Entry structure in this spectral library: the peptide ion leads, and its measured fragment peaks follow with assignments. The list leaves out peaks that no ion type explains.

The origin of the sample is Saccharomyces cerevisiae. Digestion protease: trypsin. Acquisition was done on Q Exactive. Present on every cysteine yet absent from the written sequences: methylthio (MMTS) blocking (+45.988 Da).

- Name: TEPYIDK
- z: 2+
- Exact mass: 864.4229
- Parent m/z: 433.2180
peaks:
70.066 <551> = immonium P, 74.061 <245> = a1, 84.045 <144> = immonium E-H2O, 84.081 <335> = immonium K-NH3, 86.097 <1000> = immonium L/I, 102.055 <94> = immonium E, 129.102 <438> = y1-H2O, 130.086 <100> = y1-NH3,
136.075 <316> = immonium Y, 147.113 <173> = y1, 203.102 <452> = a2, 231.096 <147> = b2, 233.128 <84> = internal PY-CO, 261.123 <190> = internal PY, 262.138 <94> = y2, 318.174 <70> = y5²⁺,
375.228 <117> = y3, 489.232 <68> = internal PYID, 635.340 <215> = y5
Assignment confidence: 0.98

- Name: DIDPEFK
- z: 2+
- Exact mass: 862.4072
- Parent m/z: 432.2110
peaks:
70.066 <427> = immonium P, 84.045 <57> = immonium E-H2O, 84.081 <133> = immonium K-NH3, 86.097 <480> = immonium L/I, 88.039 <71> = a1, 120.081 <117> = immonium F, 129.102 <174> = y1-H2O, 130.086 <57> = y1-NH3,
147.112 <107> = y1, 201.123 <1000> = a2, 227.102 <83> = internal PE, 229.117 <91> = b2, 294.180 <199> = y2, 342.128 <73> = internal DPE, 520.275 <377> = y4, 635.299 <76> = y5
Assignment confidence: 0.95

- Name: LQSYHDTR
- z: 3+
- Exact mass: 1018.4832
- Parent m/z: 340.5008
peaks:
74.061 <74> = immonium T, 84.045 <129> = immonium Q-NH3, 86.097 <1000> = immonium L/I, 88.040 <70> = immonium D, 101.071 <61> = immonium Q, 110.071 <299> = immonium H, 136.075 <202> = immonium Y, 158.092 <50> = y1-NH3,
175.119 <275> = y1, 264.629 <190> = y4²⁺, 276.166 <505> = y2, 389.678 <54> = y6²⁺, 391.193 <122> = y3, 445.194 <129> = y7-NH3²⁺, 528.250 <138> = y4
Assignment confidence: 0.99